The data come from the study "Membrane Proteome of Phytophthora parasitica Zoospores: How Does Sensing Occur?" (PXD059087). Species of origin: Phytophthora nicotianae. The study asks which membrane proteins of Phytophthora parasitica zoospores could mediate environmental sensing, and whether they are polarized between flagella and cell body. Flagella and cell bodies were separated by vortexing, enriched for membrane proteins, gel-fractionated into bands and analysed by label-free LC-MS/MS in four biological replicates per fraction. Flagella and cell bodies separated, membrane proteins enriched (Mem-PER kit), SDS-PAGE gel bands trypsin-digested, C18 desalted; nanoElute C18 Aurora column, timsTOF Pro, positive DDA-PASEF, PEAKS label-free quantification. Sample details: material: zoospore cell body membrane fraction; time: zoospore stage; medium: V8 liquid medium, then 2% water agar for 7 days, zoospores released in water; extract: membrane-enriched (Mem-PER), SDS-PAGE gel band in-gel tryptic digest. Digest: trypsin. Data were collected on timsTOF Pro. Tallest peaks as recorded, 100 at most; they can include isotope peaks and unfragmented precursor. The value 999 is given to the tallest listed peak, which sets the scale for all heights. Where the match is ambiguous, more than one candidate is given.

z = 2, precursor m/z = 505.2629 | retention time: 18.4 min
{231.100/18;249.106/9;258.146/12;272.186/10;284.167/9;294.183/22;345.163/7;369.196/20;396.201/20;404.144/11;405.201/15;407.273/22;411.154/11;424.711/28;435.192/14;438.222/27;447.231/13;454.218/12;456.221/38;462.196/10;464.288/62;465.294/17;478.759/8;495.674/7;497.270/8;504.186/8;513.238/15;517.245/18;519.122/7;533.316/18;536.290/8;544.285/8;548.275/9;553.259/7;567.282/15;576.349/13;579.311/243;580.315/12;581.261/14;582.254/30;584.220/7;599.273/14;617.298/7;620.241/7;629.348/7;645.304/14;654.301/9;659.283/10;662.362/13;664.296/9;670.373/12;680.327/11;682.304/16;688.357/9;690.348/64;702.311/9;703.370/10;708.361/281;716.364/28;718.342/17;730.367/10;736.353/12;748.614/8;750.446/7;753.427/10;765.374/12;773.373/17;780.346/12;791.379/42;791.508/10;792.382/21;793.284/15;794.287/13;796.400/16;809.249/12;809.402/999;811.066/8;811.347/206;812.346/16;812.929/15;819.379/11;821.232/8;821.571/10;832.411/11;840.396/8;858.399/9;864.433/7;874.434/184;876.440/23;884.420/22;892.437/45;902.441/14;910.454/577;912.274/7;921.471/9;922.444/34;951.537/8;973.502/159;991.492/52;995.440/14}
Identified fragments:
y(2): 294.183
y(3): 407.273
y(4): 464.288
y(5): 579.311
y(6): 708.361
y(7): 809.402
y(7)^2: 405.201
y(8): 910.454
y(6)-H2O: 690.348
y(7)-H2O: 791.379
y(7)-H2O^2: 396.201
y(8)-H2O: 892.437
int. TE: 231.100
y(4) M+1: 465.294
y(5) M+1: 580.315
y(7)-H2O M+1: 792.382
Hits:
1) VTTEN[+0.9840]GLFK - 0.99
Modifications: deamidation on N5 | Elemental formula: C45H72N10O16 | Calculated monoisotopic mass: 1008.5128 Da | Backbone bonds with an ion: 7 of 8 | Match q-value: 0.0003 | Neutral mass: 1008.511 Da | Residues whose order the peaks leave open: F8-K9